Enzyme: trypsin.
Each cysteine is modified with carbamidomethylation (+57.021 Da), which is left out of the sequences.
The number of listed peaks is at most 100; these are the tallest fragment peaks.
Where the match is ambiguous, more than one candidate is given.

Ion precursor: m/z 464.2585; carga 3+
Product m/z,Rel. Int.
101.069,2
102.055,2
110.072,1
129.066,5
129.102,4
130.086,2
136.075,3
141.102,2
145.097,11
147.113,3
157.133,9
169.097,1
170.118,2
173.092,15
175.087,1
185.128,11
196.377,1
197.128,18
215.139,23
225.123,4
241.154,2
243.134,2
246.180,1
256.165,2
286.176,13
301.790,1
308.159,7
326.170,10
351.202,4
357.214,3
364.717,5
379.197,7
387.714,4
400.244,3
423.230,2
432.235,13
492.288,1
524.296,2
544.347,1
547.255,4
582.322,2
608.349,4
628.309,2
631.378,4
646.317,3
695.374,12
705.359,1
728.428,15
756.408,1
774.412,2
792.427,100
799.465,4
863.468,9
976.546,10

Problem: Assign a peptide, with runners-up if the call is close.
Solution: EITALAPSSM(ox)KVK
ID confidence: 99%

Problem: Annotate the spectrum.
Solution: a1 at 102.06, y1-18 at 129.10, y1-17 at 130.09, int(AP-28) at 141.10, int(TA-28) at 145.10, y1 at 147.11, int(AL-28) at 157.13, int(AP) at 169.10, int(TA) at 173.09, int(AL) at 185.13, a2 at 215.14, b2-18 at 225.12, b2 at 243.13, y2 at 246.18, int(ALA) at 256.17, int(ITA) at 286.18, b3-18 at 326.17, int(TALA) at 357.21, y7-18^2 at 387.71, y8-18^2 at 423.23, y8^2 at 432.24, y10^2 at 524.30, y5-64 at 544.35, int(PSSM(ox)K) at 547.26, y5 at 608.35, y6-64 at 631.38, y6 at 695.37, y7-64 at 728.43, y7-18 at 774.41, y7 at 792.43, y8-64 at 799.47, y8 at 863.47, y9 at 976.55

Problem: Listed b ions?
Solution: b2.

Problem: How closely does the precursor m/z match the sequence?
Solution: The calculated value is m/z 464.2585, and the resulting error is -0.1 ppm.